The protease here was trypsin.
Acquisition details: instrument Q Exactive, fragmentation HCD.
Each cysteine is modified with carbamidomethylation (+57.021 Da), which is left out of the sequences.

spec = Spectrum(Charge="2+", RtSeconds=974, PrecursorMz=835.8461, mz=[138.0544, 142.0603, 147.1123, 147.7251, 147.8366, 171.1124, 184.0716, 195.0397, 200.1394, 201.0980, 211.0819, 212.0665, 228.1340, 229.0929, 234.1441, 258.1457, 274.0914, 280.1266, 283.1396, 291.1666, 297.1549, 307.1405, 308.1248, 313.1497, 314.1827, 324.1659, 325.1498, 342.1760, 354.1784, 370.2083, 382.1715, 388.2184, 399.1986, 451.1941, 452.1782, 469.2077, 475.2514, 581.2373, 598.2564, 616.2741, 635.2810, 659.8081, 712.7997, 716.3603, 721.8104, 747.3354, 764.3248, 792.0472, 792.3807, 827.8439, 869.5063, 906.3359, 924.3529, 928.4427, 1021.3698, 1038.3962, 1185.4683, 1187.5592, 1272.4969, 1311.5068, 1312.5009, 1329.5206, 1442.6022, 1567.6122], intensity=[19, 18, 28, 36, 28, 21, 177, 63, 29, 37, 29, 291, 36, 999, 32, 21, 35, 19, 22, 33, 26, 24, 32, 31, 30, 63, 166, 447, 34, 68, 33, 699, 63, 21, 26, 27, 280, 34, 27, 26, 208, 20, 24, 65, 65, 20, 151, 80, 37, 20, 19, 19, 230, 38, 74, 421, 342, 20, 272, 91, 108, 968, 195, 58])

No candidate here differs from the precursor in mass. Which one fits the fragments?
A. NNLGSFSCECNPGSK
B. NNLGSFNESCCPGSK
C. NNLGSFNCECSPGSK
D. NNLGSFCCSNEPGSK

C: NNLGSFNCECSPGSK.

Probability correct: 0.99
Interpreted peaks: 229.09 b2, 1329.52 y12, 388.22 y4, 342.18 b3, 1038.40 y9, 1185.47 y10, 212.07 b2-17, 475.25 y5, 1272.50 y11, 924.35 y8, 635.28 y6, 1442.60 y13, 325.15 b3-17, 764.32 y7, 1312.50 y12-17, 1311.51 y12-18, 1021.37 y9-17, 370.21 y4-18, 721.81 y13(2+), 399.20 b4, 324.17 b3-18, 201.10 a2, 228.13 internal NL, 382.17 b4-17, 291.17 y3, 234.14 y2, 314.18 a3, 200.14 internal NL-28, 211.08 b2-18, 147.11 y1, 469.21 b5-17, 616.27 b6-17, 712.80 y13-18(2+), 171.11 internal LG, 258.15 internal LGS, 747.34 b7, 906.34 y8-18